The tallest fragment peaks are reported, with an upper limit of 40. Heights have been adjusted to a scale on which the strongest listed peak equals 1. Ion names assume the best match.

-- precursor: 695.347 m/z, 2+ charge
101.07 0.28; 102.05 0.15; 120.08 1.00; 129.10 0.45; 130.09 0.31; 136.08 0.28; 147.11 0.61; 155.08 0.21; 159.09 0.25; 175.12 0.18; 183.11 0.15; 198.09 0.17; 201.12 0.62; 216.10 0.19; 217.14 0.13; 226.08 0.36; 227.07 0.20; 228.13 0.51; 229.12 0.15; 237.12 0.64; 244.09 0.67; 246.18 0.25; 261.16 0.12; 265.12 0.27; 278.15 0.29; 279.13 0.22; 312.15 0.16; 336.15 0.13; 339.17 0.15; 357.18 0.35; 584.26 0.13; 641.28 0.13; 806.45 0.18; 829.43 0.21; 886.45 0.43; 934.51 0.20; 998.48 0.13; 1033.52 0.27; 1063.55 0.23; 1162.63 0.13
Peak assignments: 147.11 (y1 +K); 246.18 (y2 +V); 829.43 (y7); 886.45 (y8 +G); 1033.52 (y9 +F); 244.09 (b2 +QD); 357.18 (b3 +I); 129.10 (y1-H2O); 130.09 (y1-NH3); 226.08 (b2-H2O); 227.07 (b2-NH3); 339.17 (b3-H2O); 101.07 (a1); 216.10 (a2); 155.08 (GP internal); 201.12 (DI-CO internal); 229.12 (DI internal); 261.16 (IF internal); 584.26 (PLEED internal); 102.05 (imm. E); 120.08 (imm. F)
Peptide call: QDIFGPLEEDVK (0.99)
Modifications: none | Theoretical neutral mass: 1388.6824 Da | Explained intensity: 62% | Bonds covered: 6 of 11 | From protein: Guanylate-binding protein 2 (GBP2, P32456) | Residues: 410-421 | Organism: Homo sapiens | Observed mass: 1388.679 Da

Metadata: The sample was prepared from Homo sapiens. Sample details: clinical group: rheumatoid arthritis; material: CD14+ monocytes; treatment: tocilizumab; time: 4 months; method: LC-MS/MS Q Exactive. Spectra were acquired by HCD fragmentation.